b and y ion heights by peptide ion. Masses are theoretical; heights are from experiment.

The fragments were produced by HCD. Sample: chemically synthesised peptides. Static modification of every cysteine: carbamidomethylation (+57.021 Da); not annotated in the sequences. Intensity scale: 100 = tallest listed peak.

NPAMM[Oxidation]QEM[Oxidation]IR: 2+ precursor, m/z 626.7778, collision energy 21
175.119	16	y1
212.103	32	b2
283.140	16	b3
414.181	16	b4
521.230	27	y8++
569.756	100	y9++
692.340	31	y5
839.375	36	y6
970.415	48	y7

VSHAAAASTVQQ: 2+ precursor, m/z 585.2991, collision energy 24
147.076	100	y1
187.108	1	b2
275.135	97	y2
324.167	2	b3
348.177	1	b8++
374.203	10	y3
395.204	5	b4
398.701	11	b9++
448.235	18	b10++
466.241	9	b5
475.251	6	y4
492.249	1	y10++
512.265	33	b11++
535.765	6	y11++
537.278	13	b6
562.283	8	y5
608.315	25	b7
633.320	3	y6
695.347	13	b8
704.357	2	y7
775.394	1	y8
796.395	22	b9
846.432	1	y9
895.463	43	b10
1023.522	55	b11
1070.522	1	y11

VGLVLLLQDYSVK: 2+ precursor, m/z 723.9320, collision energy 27
147.113	7	y1
157.097	4	b2
246.181	4	y2
270.181	85	b3
333.213	14	y3
369.250	39	b4
426.727	1	y7++
482.334	37	b5
483.269	2	y8++
496.277	13	y4
539.811	3	y9++
589.345	5	y10++
595.418	27	b6
611.304	18	y5
645.887	2	y11++
708.502	8	b7
739.362	51	y6
836.560	2	b8
852.446	96	y7
951.587	2	b9
965.530	92	y8
1078.614	100	y9
1114.651	2	b10
1177.683	25	y10
1201.683	1	b11
1290.767	2	y11
1347.788	5	y12

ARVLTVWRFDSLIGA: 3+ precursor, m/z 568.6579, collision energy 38
147.076	62	y2
228.146	5	b2
260.160	5	y3
440.298	3	b4
491.801	7	b8++
622.849	88	b10++
640.414	6	b6
666.365	100	b11++
722.907	88	b12++
779.449	17	b13++
807.959	9	b14++

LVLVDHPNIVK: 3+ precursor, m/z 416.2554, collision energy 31
147.113	76	y1
213.160	91	b2
246.181	26	y2
354.214	37	y6++
359.265	7	y3
411.727	33	y7++
461.261	55	y8++
473.308	8	y4
517.803	49	y9++
567.338	19	y10++
570.361	100	y5
707.420	37	y6
822.447	55	y7

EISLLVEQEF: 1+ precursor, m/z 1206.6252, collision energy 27
166.086	10	y1
243.134	11	b2
295.129	7	y2
330.166	20	b3
423.187	19	y3
443.250	93	b4
552.230	12	y4
556.334	100	b5
651.298	14	y5
655.403	59	b6
764.383	10	y6
784.445	23	b7
877.467	4	y7
912.504	14	b8
964.499	3	y8
1041.546	24	b9

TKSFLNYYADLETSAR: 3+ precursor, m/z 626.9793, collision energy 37
159.095	1	b3++
175.119	31	y1
230.150	13	b2
246.156	10	y2
282.143	2	y5++
317.182	3	b3
333.188	24	y3
427.724	3	b7++
434.236	98	y4
464.250	6	b4
563.278	100	y5
577.334	8	b5
676.362	70	y6
691.377	18	b6
723.351	1	b12++
791.389	75	y7
854.441	21	b7
862.427	81	y8
1017.504	3	b8
1025.490	21	y9
1088.541	2	b9
1188.553	2	y10
1203.568	8	b10
1302.596	1	y11

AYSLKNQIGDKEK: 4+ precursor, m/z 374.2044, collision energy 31
147.113	62	y1
202.629	3	y3++
235.108	7	b2
276.155	11	y2
288.653	6	y5++
322.140	3	b3
391.559	5	y10+++
404.250	23	y3
420.570	7	y11+++
466.246	5	y8++
519.277	11	y4
530.293	30	y9++
563.319	4	b5
576.299	100	y5
586.835	11	y10++
630.351	24	y11++
689.383	17	y6
931.484	19	y8

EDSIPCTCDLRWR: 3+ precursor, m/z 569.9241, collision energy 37
175.119	43	y1
245.077	12	b2
315.695	22	y4++
332.109	10	b3
361.198	9	y2
503.748	9	y7++
583.763	21	y8++
630.383	14	y4
632.290	100	y9++
688.832	4	y10++
732.348	4	y11++
905.441	3	y6

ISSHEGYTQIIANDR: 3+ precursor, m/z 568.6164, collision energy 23
175.119	7	y1
201.123	6	b2
290.146	1	y2
294.659	19	y5++
351.201	7	y6++
404.189	18	y3
415.230	2	y7++
438.198	8	b8++
465.754	3	y8++
475.226	83	y4
502.228	39	b9++
554.257	34	b5
558.770	39	b10++
588.310	100	y5
615.312	11	b11++
640.318	5	y11++
701.394	32	y6
752.363	5	y13++
774.342	7	b7
795.879	5	y14++
829.453	4	y7
875.389	6	b8
1003.448	26	b9
1116.532	13	b10

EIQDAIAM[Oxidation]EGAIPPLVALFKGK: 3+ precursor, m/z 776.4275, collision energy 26
147.113	1	y1
204.134	2	y2
243.134	5	b2
332.229	2	y3
371.193	5	b3
381.747	1	y7++
479.298	2	y4
486.219	2	b4
486.816	3	y9++
535.342	100	y10++
557.257	10	b5
591.884	3	y11++
592.382	4	y5
627.403	1	y12++
655.913	4	y13++
663.419	5	y6
670.341	9	b6
720.435	4	y14++
741.378	3	b7
762.487	2	y7
793.952	9	y15++
829.471	36	y16++
875.571	1	y8
886.013	18	y17++
888.413	5	b8
921.531	8	y18++
972.624	9	y9
979.045	17	y19++
1017.456	4	b9
1043.074	20	y20++
1069.677	82	y10
1074.477	4	b10
1145.514	17	b11
1182.761	5	y11
1253.798	2	y12
1258.598	6	b12
1310.819	2	y13
1439.862	2	y14
1657.935	1	y16

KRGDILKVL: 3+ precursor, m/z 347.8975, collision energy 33
132.102	78	y1
229.130	21	b4++
231.170	15	y2
236.678	4	y4++
285.203	3	b2
285.672	9	b5++
342.214	7	b6++
342.225	7	b3
359.265	35	y3
406.261	5	b7++
455.795	10	b8++
457.252	100	b4
472.349	13	y4
570.336	55	b5
683.420	89	b6
811.515	13	b7